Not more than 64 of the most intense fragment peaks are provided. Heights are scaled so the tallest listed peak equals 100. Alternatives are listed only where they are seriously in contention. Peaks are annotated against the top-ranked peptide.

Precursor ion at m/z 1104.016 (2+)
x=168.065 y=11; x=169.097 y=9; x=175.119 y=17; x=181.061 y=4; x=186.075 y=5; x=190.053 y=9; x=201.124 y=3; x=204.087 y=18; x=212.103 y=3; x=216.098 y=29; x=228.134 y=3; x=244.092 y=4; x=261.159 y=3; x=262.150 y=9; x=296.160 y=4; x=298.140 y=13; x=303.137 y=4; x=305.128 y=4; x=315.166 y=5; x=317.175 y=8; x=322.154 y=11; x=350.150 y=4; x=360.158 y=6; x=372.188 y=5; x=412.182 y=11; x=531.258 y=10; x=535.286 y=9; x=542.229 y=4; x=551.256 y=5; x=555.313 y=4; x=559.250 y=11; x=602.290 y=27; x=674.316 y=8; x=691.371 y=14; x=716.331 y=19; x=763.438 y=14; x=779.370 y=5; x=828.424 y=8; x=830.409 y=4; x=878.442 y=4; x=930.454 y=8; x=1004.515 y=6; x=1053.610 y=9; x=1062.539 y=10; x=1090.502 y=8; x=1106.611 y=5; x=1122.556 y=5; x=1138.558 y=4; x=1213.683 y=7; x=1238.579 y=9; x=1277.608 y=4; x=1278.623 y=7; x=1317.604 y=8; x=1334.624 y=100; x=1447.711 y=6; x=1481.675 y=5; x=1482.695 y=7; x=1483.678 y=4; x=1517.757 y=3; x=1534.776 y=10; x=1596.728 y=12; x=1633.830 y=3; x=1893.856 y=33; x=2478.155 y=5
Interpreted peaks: 175.119 = y1+ +R | 262.150 = y2+ +S | 602.290 = y5+ +PNE | 716.331 = y6+ +N | 930.454 = y8+ +TI | 1090.502 = y9+ +C[+57.0215] | 1334.624 = y11+ +PF | 1481.675 = y12+ +F | 216.098 = b2+ +SQ | 315.166 = b3+ +V | 1317.604 = y11-NH3+ | 298.140 = b3-NH3+ | 412.182 = internal-PAEN | 559.250 = internal-PAENF
Candidate sequences:
1. SQVPAENFPFC[+57.0215]TINPNESR, high
Modified residues: carbamidomethylation on C11; Matched intensity: 43%; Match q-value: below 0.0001; Protein match: Obg-like ATPase 1 (G4VSL7); Location: 44-62; Taxon: Schistosoma mansoni; Neutral mass: 2206.017 Da; Stretches of unproven order: S1-Q2, P4-N7, P9-F10, T12-I13, P15-E17

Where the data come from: The sample was prepared from Schistosoma mansoni. Experimental condition: material: male head; time: adult, 45 days after mouse infection; sex: male. Enzymatic digestion was performed using trypsin.